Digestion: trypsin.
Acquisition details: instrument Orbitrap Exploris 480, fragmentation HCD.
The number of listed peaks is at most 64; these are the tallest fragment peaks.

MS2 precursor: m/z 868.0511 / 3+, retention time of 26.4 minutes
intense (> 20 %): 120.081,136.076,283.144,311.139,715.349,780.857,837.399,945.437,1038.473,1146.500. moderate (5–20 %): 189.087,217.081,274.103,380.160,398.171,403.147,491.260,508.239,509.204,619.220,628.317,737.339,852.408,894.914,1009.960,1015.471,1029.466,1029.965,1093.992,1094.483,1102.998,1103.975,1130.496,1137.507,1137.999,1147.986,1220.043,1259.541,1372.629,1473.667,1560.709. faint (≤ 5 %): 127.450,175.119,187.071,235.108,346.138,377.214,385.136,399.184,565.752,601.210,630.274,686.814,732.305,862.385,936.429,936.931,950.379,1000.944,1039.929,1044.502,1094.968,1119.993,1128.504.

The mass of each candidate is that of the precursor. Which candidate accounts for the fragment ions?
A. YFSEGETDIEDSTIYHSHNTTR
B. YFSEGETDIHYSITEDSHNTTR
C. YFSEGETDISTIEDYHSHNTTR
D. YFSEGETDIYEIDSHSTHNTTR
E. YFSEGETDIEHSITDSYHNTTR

YFSEGETDISTIEDYHSHNTTR, option C.

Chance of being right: 99%
Ion assignments: 120.081 = immonium F, 136.076 = immonium Y, 175.119 = y1, 187.071 = internal-EG, 189.087 = internal-ST, 217.081 = internal-SE, 235.108 = internal-FS, 274.103 = internal-SEG, 283.144 = a2, 311.139 = b2, 377.214 = y3, 380.160 = b3-18, 398.171 = b3, 403.147 = internal-SEGE, 491.260 = y4, 508.239 = y8^2, 509.204 = b4-18, 565.752 = y9^2, 628.317 = y5, 630.274 = y10^2, 686.814 = y11^2, 715.349 = y6, 737.339 = y12^2, 780.857 = y13^2, 837.399 = y14^2, 852.408 = y7, 894.914 = y15^2, 936.429 = y16-18^2, 936.931 = y16-17^2, 945.437 = y16^2, 1000.944 = y17-18^2, 1009.960 = y17^2, 1015.471 = y8, 1029.466 = y18-18^2, 1029.965 = y18-18^2 iso1, 1038.473 = y18^2, 1093.992 = y19-18^2, 1094.483 = y19-17^2, 1102.998 = y19^2, 1130.496 = y9, 1137.507 = y20-18^2, 1137.999 = y20-17^2, 1146.500 = y20^2, 1220.043 = y21^2, 1259.541 = y10, 1372.629 = y11, 1473.667 = y12, 1560.709 = y13